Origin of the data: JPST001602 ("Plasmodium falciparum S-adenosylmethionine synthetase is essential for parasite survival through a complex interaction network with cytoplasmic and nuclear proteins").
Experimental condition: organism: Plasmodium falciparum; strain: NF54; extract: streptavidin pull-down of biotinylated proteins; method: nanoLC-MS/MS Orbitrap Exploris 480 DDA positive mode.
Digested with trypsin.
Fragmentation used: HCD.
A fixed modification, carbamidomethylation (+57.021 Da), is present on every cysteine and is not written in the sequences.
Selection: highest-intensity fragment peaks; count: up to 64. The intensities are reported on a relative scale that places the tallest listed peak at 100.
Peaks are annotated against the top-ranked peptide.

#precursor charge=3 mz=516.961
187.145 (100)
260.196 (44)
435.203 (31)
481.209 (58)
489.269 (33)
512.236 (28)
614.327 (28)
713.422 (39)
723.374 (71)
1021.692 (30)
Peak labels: a2 187.15 | y6 723.37 | y2 260.20 | b6 713.42 | y4 489.27
Proposed sequence: TLKLEQLSFNDLK (highly likely, 90%)
Modified residues: none; Monoisotopic mass: 1547.8559 Da; Intensity explained: 62%; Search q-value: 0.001